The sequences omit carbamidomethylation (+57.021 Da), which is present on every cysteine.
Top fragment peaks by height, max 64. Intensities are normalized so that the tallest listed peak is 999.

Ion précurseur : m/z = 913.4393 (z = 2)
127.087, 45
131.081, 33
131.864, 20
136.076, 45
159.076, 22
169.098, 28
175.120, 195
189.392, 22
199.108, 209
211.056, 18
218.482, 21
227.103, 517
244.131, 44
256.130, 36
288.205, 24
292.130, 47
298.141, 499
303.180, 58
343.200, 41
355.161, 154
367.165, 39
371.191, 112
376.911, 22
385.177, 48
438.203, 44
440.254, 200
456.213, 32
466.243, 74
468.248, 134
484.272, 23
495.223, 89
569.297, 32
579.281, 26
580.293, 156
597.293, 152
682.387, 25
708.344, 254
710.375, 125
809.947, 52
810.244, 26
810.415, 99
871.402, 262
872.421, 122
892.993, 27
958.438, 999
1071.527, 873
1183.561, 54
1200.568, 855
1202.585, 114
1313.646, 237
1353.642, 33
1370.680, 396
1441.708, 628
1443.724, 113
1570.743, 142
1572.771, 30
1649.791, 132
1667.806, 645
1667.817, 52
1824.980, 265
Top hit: SAPEAGLELSYQNYQR (confident, 99%)
Formula: C79H120N22O28
Precursor error: -0.1 ppm
Bond coverage: 14 of 15
Residues whose order the peaks leave open: S1-A2
Annotation:
131.081	a(2)
136.076	imm. Y
159.076	b(2)
169.098	int. AP
175.120	y(1)
199.108	int. PE-CO
227.103	int. PE
256.130	b(3)
292.130	int. YQ
298.141	int. APE
303.180	y(2)
355.161	int. PEAG
367.165	b(4)-H2O
371.191	int. EAGL
385.177	b(4)
438.203	b(5)-H2O
456.213	b(5)
466.243	y(3)
468.248	int. PEAGL
495.223	b(6)-H2O
580.293	y(4)
597.293	int. PEAGLE
708.344	y(5)
871.402	y(6)
958.438	y(7)
1071.527	y(8)
1183.561	y(9)-NH3
1200.568	y(9)
1313.646	y(10)
1353.642	y(11)-NH3
1370.680	y(11)
1441.708	y(12)
1570.743	y(13)
1649.791	y(14)-H2O
1667.806	y(14)

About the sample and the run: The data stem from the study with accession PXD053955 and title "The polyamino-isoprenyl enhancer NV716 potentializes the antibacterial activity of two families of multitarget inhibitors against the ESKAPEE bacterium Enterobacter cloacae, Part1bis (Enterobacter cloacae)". Source species: Enterobacter cloacae. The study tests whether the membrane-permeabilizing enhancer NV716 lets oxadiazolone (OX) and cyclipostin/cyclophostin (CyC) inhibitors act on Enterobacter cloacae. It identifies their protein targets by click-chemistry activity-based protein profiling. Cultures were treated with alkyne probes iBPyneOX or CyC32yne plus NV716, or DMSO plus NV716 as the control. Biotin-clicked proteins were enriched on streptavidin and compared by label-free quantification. Experimental condition: strain: ATCC 23355; material: cell lysate; extract: streptavidin enrichment of click-labelled proteins. For digestion, trypsin was used. The instrument used was Q Exactive Plus. Where isotope peaks gave a fragment's charge, it was converted to its singly charged m/z.